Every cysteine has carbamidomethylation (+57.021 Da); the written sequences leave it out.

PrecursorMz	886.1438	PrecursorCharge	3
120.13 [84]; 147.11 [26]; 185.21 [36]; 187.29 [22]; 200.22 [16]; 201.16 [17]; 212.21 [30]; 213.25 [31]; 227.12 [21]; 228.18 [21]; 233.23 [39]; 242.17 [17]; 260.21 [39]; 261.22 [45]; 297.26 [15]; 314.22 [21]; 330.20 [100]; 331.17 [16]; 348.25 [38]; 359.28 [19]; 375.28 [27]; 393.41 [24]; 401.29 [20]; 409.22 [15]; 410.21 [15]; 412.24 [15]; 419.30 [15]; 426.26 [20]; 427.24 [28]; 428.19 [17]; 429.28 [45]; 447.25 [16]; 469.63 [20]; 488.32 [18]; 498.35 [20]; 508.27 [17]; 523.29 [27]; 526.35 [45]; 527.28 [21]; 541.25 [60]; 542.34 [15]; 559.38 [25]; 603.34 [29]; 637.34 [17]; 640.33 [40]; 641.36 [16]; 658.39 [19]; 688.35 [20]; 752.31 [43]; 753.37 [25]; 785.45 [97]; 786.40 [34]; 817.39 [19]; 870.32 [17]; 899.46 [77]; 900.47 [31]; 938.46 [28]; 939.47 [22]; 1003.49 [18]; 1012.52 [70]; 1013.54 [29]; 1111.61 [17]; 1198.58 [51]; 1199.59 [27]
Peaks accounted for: 147.11 is y1 +K | 260.21 is y2 +I | 359.28 is y3 +V | 559.38 is y5 +SL | 688.35 is y6 +E | 785.45 is y7 +P | 393.41 is y7²⁺ | 899.46 is y8 +N | 1012.52 is y9 +I | 1111.61 is y10 +V | 261.22 is b2 +LF | 348.25 is b3 +S | 447.25 is b4 +V | 658.39 is b6 +PN | 242.17 is y2-H2O | 429.28 is b4-H2O | 526.35 is b5-H2O | 640.33 is b6-H2O | 233.23 is a2 | 419.30 is a4 | 120.13 is immonium F | 527.28 is b5-H2O iso1 | 786.40 is y7 iso1 | 900.47 is y8 iso1 | 1013.54 is y9 iso1
Sequence: LFSVPNPGAAEDFLSVINPESLVIK
Confidence: confident, 99%
Monoisotopic mass: 2655.4160 Da

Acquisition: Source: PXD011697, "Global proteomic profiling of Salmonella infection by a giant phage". The sample was taken from Salmonella phage SPN3US. Recorded for this sample: material: cells; medium: M9CA medium with glucose. Cleaved with trypsin. Instrument | Orbitrap Fusion Lumos. Expect fragment mass errors of up to 0.5 m/z.